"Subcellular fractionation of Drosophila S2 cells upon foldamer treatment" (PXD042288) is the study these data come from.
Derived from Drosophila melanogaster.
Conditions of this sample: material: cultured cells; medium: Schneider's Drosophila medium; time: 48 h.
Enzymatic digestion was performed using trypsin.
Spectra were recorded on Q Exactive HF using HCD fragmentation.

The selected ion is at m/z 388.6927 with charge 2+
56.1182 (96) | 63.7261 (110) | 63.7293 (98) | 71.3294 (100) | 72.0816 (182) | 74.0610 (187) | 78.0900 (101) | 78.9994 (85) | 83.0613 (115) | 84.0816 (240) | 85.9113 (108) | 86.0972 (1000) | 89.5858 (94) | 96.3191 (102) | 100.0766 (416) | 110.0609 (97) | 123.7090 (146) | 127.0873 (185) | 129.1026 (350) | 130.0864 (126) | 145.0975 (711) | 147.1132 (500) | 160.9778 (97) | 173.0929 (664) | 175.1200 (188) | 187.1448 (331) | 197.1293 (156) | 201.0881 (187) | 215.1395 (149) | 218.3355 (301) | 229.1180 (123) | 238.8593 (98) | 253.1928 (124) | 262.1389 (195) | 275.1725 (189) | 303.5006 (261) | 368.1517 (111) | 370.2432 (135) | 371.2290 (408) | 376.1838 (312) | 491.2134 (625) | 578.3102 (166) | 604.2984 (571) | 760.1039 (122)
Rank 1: ATIDNDK
Conf.: confident
Next best: none
Modifications: none | Calculated monoisotopic mass: 775.3712 Da | Precursor error: -0.5 ppm | Intensity explained: 59% | Cleavages seen: 5 of 6 | Measured neutral mass: 775.371 Da | Stretches of unproven order: A1-T2
Fragment assignments: 147.1132 (y1), 262.1389 (y2), 376.1838 (y3), 491.2134 (y4), 604.2984 (y5), 173.0929 (b2), 129.1026 (y1-H2O), 130.0864 (y1-NH3), 145.0975 (a2), 187.1448 (internal TI-CO), 197.1293 (internal TI-H2O), 215.1395 (internal TI), 229.1180 (internal ID), 74.0610 (immonium T), 84.0816 (immonium K-NH3), 86.0972 (immonium L/I)